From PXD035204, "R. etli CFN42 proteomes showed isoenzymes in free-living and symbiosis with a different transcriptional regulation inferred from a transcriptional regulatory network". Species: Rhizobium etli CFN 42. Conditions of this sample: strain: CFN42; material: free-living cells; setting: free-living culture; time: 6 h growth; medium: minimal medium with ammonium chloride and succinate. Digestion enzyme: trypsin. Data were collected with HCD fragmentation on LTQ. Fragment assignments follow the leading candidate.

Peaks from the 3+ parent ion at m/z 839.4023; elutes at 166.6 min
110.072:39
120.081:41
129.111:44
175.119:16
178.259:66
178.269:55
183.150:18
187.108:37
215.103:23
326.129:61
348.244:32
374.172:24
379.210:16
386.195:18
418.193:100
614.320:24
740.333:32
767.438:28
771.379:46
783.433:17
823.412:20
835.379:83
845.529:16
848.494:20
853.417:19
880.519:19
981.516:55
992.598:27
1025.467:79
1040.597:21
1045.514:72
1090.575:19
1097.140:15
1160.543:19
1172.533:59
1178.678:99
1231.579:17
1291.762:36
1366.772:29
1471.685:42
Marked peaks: y1 +R (175.119), y3 +FG (379.210), y7 (835.379), y7^2 (418.193), y9 +PL (1045.514), y10 +D (1160.543), y11 +A (1231.579), b7 (740.333), b8 +L (853.417), b10 +GD (1025.467), b11 +F (1172.533), b14 +IAD (1471.685), y7-64 (771.379), y7-64^2 (386.195), y9-64 (981.516), F immonium (120.081)
Leading candidate: DRNPDAALGDFIADPLPPM[Oxidation]DFGR (90%)
Precursor error: +1.9 ppm; Explained intensity: 48%; Backbone bonds with an ion: 10 of 22; From protein: Transcription termination/antitermination protein NusA (nusA, Q2KDZ3); Organism: Rhizobium etli; Measured neutral mass: 2515.185 Da; Residues whose order the peaks leave open: D1-A7, G9-D10, P15-L16, P17-D20, F21-G22